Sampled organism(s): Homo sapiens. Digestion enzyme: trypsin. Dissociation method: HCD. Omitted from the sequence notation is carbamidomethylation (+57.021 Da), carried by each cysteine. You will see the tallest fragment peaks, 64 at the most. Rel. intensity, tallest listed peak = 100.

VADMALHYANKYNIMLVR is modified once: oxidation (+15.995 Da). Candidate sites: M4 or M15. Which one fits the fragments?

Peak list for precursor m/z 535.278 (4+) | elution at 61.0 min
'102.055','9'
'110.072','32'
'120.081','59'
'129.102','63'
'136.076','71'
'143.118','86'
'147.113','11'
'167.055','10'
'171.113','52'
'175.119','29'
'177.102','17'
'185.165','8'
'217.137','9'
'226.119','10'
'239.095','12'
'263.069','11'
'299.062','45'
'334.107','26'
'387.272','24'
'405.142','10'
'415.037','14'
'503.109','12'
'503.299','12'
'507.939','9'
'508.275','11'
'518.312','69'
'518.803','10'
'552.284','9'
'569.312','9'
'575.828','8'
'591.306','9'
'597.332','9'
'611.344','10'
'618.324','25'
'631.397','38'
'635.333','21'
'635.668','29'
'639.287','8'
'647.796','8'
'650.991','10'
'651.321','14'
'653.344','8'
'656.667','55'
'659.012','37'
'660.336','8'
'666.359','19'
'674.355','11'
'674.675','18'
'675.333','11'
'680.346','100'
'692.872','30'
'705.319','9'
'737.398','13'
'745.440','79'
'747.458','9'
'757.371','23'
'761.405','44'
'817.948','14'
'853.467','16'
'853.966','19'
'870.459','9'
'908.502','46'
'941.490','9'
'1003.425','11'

The modification resides on M4; written in full, VADM[Oxidation]ALHYANKYNIMLVR. It is M4, and not M15, that fits y4 at 518.312, y6 at 745.440 and y7 at 908.502.

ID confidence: firm, 99%
Annotated peaks:
110.072,imm H
136.076,imm Y
143.118,a2
171.113,b2
175.119,y1
263.069,int(DM[Oxidation])
334.107,int(ADM[Oxidation])
387.272,y3
405.142,int(ADM[Oxidation]A)
507.939,y12+++
508.275,y12+++ M+1
518.312,y4
518.803,y8++
569.312,y14+++
575.828,y9++
611.344,y10++
618.324,y15+++
631.397,y5
656.667,y16+++
680.346,y17+++
692.872,y11++
745.440,y6
761.405,y12++
817.948,y13++
853.467,y14++
853.966,y14++ M+1
908.502,y7